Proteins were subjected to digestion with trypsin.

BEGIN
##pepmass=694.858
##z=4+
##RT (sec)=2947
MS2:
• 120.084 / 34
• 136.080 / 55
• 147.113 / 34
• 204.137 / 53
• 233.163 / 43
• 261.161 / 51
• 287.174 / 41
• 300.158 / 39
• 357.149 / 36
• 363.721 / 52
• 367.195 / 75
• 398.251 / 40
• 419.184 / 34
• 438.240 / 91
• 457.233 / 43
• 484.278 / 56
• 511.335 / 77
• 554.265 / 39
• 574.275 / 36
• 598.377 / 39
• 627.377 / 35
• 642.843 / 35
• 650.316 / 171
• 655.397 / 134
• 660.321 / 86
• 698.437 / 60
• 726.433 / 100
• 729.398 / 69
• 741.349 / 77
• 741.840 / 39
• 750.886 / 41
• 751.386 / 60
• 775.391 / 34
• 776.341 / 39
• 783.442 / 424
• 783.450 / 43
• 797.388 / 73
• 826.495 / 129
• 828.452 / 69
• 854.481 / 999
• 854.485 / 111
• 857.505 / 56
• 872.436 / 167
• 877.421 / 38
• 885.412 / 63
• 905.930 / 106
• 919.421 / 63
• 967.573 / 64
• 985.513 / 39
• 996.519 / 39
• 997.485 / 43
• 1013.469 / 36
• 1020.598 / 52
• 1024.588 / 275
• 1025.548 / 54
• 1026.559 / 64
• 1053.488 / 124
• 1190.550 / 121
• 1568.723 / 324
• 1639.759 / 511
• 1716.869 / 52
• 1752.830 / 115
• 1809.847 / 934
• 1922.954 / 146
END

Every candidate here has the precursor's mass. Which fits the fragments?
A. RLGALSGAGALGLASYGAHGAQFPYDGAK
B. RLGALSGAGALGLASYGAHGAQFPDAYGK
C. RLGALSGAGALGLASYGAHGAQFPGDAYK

Option B: RLGALSGAGALGLASYGAHGAQFPDAYGK.

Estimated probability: 0.99
Explained peaks:
* 147.113 = y1
* 204.137 = y2
* 367.195 = y3
* 438.240 = y4
* 650.316 = y6
* 797.388 = y7
* 1053.488 = y10
* 1190.550 = y11
* 741.349 = y14^2
* 1568.723 = y15
* 1639.759 = y16
* 1752.830 = y17
* 1809.847 = y18
* 1922.954 = y19
* 997.485 = y20^2
* 398.251 = b4
* 511.335 = b5
* 598.377 = b6
* 655.397 = b7
* 726.433 = b8
* 363.721 = b8^2
* 783.450 = b9
* 854.485 = b10
* 967.573 = b11
* 484.278 = b11^2
* 1024.588 = b12
* 877.421 = b28^3
* 776.341 = y15-NH3^2
* 698.437 = a8
* 826.495 = a10
* 120.084 = immonium F
* 741.840 = y14^2 isotope